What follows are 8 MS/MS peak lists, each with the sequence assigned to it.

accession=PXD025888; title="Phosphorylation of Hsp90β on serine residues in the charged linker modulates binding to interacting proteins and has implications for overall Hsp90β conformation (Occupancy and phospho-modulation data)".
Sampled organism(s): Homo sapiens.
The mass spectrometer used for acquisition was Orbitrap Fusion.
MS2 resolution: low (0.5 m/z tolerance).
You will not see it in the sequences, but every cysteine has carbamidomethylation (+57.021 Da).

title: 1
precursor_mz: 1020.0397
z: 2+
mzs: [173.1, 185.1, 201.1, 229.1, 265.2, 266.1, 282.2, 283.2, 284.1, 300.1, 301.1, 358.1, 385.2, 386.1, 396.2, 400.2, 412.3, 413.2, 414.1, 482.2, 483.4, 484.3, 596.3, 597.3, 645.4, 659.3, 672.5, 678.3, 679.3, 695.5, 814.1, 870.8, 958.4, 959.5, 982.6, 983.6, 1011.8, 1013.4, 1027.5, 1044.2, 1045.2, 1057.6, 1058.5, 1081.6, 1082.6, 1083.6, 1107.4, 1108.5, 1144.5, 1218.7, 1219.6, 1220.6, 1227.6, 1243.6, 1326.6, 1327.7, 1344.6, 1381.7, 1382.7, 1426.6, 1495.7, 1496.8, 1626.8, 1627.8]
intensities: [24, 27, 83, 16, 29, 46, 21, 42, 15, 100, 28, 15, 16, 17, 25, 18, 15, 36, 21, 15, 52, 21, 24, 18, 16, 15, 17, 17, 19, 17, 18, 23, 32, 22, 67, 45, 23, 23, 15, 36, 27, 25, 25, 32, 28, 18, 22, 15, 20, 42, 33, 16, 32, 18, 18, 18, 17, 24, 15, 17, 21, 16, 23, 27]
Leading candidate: AEVIMNYHVGETVLSLQK[+8.0142]
Probability: 99%
Modifications: a heavy SILAC label on K18; Explained intensity: 65%; Taxon: Homo sapiens; Order taken from the database: A1-E2, G10-E11, Q17-K18
Fragment annotation:
a2+ 173.1
b2+ 201.1
y2-H2O+ 265.2
y2-NH3+ 266.1
b3-H2O+ 282.2
y2+ 283.2
b3+ 300.1
a4+ 385.2
y3+ 396.2
b4+ 413.2
y4+ 483.4
y4+ M+1 484.3
y5+ 596.3
y6-NH3+ 678.3
y6+ 695.5
y14++ 814.1
b8+ 958.4
b8+ M+1 959.5
y9+ 982.6
y9+ M+1 983.6
b9+ 1057.6
y10+ 1081.6
y11+ 1218.7
y11+ M+1 1219.6
b11+ 1243.6
b12-H2O+ 1326.6
b12-H2O+ M+1 1327.7
b12+ 1344.6
y12+ 1381.7
y12+ M+1 1382.7
b13-NH3+ 1426.6
y13+ 1495.7
y13+ M+1 1496.8
y14+ 1626.8
y14+ M+1 1627.8

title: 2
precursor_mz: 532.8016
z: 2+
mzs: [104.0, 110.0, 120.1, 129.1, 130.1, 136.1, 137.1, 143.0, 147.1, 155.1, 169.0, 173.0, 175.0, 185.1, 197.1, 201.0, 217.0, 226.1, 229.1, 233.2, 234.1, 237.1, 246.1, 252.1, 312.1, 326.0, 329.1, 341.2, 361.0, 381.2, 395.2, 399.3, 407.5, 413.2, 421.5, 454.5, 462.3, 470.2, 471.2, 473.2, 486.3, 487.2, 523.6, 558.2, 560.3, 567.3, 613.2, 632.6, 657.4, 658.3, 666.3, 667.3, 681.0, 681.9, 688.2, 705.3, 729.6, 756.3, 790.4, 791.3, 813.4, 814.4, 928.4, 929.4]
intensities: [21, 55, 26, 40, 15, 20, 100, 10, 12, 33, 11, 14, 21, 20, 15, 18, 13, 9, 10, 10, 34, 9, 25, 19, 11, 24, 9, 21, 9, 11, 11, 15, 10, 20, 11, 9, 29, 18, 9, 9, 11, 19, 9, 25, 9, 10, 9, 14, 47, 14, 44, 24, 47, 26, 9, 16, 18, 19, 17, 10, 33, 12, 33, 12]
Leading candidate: K[+8.0142]DFPVESVK[+8.0142]
Probability: 99%
Modifications: a heavy SILAC label on K1 and a heavy SILAC label on K9; Explained intensity: 36%; Taxon: Homo sapiens; Order taken from the database: P4-V5, S7-V8
Fragment annotation:
immonium F 120.1
y1-H2O+ 137.1
y1+ 155.1
b2-H2O+ 234.1
y2-NH3+ 237.1
b2+ 252.1
y3+ 341.2
b3-H2O+ 381.2
b3+ 399.3
y4+ 470.2
a5+ 567.3
y6+ 666.3
y6+ M+1 667.3
y7+ 813.4
y7+ M+1 814.4
y8+ 928.4
y8+ M+1 929.4

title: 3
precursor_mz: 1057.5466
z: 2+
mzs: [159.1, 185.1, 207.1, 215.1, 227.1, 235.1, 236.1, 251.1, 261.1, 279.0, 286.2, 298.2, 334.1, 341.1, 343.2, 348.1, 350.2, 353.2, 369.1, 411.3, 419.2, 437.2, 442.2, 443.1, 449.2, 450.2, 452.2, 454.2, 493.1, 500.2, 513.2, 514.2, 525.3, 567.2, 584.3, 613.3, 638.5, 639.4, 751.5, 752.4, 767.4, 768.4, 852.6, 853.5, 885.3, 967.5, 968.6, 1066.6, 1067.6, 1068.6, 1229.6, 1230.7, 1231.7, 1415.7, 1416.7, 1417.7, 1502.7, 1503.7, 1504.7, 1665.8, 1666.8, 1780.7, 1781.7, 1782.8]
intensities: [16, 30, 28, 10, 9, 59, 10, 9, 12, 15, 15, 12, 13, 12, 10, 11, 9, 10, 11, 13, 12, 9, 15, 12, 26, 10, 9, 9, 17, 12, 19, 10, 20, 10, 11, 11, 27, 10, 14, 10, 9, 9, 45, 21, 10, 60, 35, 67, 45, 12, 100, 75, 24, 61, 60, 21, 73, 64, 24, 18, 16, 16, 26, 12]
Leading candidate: YAVDYSWYVDTILNLIR[+10.0083]
Probability: 99%
Modifications: a heavy SILAC label on R17; Explained intensity: 69%; Taxon: Homo sapiens; Order taken from the database: Y1-A2
Fragment annotation:
immonium W 159.1
y1+ 185.1
a2+ 207.1
b2+ 235.1
y2+ 298.2
b3+ 334.1
y3+ 411.3
b4+ 449.2
b4+ M+1 450.2
y4+ 525.3
y5+ 638.5
y5+ M+1 639.4
y6+ 751.5
y7+ 852.6
y7+ M+1 853.5
b7+ 885.3
y8+ 967.5
y8+ M+1 968.6
y9+ 1066.6
y9+ M+1 1067.6
y10+ 1229.6
y10+ M+1 1230.7
y11+ 1415.7
y11+ M+1 1416.7
y12+ 1502.7
y12+ M+1 1503.7
y13+ 1665.8
y13+ M+1 1666.8

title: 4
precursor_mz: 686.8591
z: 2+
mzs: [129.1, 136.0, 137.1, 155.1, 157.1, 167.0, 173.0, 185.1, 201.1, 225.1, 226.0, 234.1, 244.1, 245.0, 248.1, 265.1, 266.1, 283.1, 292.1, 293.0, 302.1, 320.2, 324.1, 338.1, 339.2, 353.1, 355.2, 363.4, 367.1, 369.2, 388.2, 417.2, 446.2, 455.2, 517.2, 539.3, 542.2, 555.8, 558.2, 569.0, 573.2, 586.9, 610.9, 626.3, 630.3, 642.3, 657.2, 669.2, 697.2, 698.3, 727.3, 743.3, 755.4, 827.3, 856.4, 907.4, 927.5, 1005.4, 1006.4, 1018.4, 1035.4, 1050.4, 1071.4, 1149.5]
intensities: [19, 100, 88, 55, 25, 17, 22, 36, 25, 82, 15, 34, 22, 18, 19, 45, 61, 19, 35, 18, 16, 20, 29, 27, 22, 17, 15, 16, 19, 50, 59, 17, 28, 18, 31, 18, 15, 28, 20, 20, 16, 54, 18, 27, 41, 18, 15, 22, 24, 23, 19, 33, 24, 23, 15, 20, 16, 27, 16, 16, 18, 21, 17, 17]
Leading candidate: ISHQNYIAYQK[+8.0142]
Probability: 99%
Modifications: a heavy SILAC label on K11; Explained intensity: 35%; Taxon: Homo sapiens; Order taken from the database: I1-S2, N5-Y6
Fragment annotation:
immonium Y 136.0
y1+ 155.1
a2+ 173.0
b2+ 201.1
y2-H2O+ 265.1
y2-NH3+ 266.1
y2+ 283.1
b3-H2O+ 320.2
b3+ 338.1
y3+ 446.2
y4+ 517.2
y9++ 586.9
y5+ 630.3
b6+ 743.3
b7+ 856.4
y7+ 907.4
b8+ 927.5
y8+ 1035.4

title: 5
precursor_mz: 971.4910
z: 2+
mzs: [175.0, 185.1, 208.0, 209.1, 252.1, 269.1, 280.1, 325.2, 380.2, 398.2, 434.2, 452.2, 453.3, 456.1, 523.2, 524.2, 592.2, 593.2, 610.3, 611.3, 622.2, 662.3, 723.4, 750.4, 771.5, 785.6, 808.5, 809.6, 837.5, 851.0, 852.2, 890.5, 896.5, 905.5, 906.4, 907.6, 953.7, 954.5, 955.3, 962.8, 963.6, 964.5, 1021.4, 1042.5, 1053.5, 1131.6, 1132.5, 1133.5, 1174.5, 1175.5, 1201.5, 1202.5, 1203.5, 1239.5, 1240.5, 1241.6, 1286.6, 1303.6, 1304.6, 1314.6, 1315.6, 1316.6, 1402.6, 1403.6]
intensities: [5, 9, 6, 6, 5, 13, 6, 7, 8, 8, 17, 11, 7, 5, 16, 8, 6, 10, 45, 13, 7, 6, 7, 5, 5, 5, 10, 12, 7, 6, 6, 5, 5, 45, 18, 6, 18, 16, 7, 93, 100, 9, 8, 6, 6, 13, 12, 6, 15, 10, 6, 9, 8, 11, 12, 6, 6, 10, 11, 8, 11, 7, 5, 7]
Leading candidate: QPVSGAVEGK[+8.0142]EELPDENK[+8.0142]
Probability: 99%
Modifications: a heavy SILAC label on K10 and a heavy SILAC label on K18; Explained intensity: 48%; Taxon: Homo sapiens; Order taken from the database: Q1-V3, S4-A6, G9-E12, P14-D15, N17-K18
Fragment annotation:
b2-H2O+ 208.0
b2-NH3+ 209.1
y2-NH3+ 252.1
y2+ 269.1
b3+ 325.2
y3-H2O+ 380.2
y3+ 398.2
b5-NH3+ 452.2
b6-NH3+ 523.2
b6-NH3+ M+1 524.2
y5-H2O+ 592.2
y5-NH3+ 593.2
y5+ 610.3
b7-NH3+ 622.2
y6+ 723.4
b8-H2O+ 750.4
b9-NH3+ 808.5
y15++ 809.6
precursor-H2O++ 962.8
y10+ 1174.5
y10+ M+1 1175.5
b12-H2O+ 1201.5
b12-NH3+ 1202.5
b12-NH3+ M+1 1203.5
y11-NH3+ 1286.6
y11+ 1303.6
a13+ 1304.6
b13-H2O+ 1314.6
b13-NH3+ 1315.6
b13-NH3+ M+1 1316.6
y12+ 1402.6

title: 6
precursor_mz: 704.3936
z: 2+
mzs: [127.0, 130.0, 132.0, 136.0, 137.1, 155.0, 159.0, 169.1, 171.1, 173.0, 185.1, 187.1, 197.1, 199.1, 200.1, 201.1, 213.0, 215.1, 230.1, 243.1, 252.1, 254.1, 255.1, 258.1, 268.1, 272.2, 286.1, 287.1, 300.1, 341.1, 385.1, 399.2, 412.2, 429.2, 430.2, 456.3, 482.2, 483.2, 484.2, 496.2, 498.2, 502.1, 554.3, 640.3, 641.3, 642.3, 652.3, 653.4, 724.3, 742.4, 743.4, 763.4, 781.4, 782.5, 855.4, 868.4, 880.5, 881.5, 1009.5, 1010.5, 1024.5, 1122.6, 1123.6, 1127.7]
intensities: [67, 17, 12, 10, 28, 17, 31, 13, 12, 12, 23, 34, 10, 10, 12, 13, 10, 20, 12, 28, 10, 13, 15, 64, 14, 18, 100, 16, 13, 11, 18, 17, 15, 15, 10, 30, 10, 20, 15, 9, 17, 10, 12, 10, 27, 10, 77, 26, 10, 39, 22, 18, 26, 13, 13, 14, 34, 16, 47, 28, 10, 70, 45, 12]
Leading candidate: VWLEVEPVGMLK[+8.0142]
Probability: 99%
Modifications: a heavy SILAC label on K12; Explained intensity: 49%; Taxon: Homo sapiens; Order taken from the database: V1-W2, P7-V8, G9-L11
Fragment annotation:
y1-H2O+ 137.1
y1+ 155.0
immonium W 159.0
a2+ 258.1
b2-H2O+ or y2+ 268.1
b2+ 286.1
y3+ or b3+ 399.2
y4+ 456.3
y6+ 652.3
y6+ M+1 653.4
y7-H2O+ 763.4
y7+ 781.4
y7+ M+1 782.5
y8+ 880.5
y8+ M+1 881.5
y9+ 1009.5
y9+ M+1 1010.5
y10+ 1122.6
y10+ M+1 1123.6

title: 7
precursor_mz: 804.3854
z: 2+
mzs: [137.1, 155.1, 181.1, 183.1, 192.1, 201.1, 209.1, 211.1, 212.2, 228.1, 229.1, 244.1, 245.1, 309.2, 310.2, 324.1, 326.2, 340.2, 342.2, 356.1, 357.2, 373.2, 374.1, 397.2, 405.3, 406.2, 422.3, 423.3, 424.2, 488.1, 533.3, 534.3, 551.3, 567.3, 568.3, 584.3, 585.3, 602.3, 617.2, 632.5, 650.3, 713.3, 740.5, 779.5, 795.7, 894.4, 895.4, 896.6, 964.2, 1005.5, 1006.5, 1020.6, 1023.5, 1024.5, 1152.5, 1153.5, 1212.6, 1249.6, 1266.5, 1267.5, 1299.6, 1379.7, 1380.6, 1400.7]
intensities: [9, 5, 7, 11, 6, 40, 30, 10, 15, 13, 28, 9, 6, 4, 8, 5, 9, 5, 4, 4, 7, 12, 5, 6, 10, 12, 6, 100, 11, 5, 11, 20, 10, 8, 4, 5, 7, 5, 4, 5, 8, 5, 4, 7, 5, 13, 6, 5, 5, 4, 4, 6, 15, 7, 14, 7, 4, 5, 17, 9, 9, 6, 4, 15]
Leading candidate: EVLNEEDEVQPNGK[+8.0142]
Probability: 99%
Modifications: a heavy SILAC label on K14; Explained intensity: 66%; Taxon: Homo sapiens; Order taken from the database: E1-V2
Fragment annotation:
y1-H2O+ 137.1
y1+ 155.1
a2+ 201.1
b2-H2O+ 211.1
y2+ 212.2
b2+ 229.1
y3-NH3+ 309.2
b3-H2O+ 324.1
y3+ 326.2
b3+ 342.2
y4-H2O+ 405.3
y4-NH3+ 406.2
y4+ 423.3
y4+ M+1 424.2
y5-H2O+ 533.3
y5-NH3+ 534.3
y5+ 551.3
b5-H2O+ 567.3
b5+ 585.3
y6-H2O+ 632.5
y6+ 650.3
y7+ 779.5
y8+ 894.4
y8+ M+1 895.4
y9-H2O+ 1005.5
y9-NH3+ 1006.5
y9+ 1023.5
y9+ M+1 1024.5
y10+ 1152.5
y10+ M+1 1153.5
y11-NH3+ 1249.6
y11+ 1266.5
y11+ M+1 1267.5

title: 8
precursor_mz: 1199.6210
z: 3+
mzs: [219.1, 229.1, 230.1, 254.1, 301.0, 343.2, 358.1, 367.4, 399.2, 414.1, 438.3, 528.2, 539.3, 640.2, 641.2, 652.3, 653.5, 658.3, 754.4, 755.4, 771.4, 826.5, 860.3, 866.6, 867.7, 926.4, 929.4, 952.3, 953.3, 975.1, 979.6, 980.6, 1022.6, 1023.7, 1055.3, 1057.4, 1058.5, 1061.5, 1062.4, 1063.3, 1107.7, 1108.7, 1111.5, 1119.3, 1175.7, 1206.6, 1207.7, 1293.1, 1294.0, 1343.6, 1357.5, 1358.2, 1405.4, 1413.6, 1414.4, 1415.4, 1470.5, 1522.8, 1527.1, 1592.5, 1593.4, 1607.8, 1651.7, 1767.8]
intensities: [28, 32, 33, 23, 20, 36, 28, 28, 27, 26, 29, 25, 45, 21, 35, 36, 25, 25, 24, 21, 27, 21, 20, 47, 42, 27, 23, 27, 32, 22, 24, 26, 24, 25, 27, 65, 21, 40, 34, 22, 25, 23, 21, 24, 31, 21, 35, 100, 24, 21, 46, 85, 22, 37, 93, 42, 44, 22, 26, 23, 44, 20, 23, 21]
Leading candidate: IDNADELLESFLEGFHDESTQVQLTLLTAIVK[+8.0142]
Probability: 99%
Modifications: a heavy SILAC label on K32; Explained intensity: 45%; Taxon: Homo sapiens; Order taken from the database: I1-D2, S10-F11, E13-F15, H16-D17, S19-V22, T25-L26, V31-K32
Fragment annotation:
b2+ 229.1
y2+ 254.1
b3+ 343.2
y3+ 367.4
b4+ 414.1
y4+ 438.3
y5+ 539.3
b6-H2O+ 640.2
y6+ 652.3
b6+ 658.3
b7-NH3+ 754.4
b7+ 771.4
y15++ 826.5
y8+ 866.6
y17++ 952.3
y9+ 979.6
y26+++ 980.6
y27+++ 1023.7
y10+ 1107.7
y10+ M+1 1108.7
y20++ 1119.3
y21++ 1175.7
y23++ 1293.1
b12-NH3+ 1343.6
y24++ 1357.5
y25++ 1413.6
y26++ 1470.5
y14+ 1522.8
y28++ 1592.5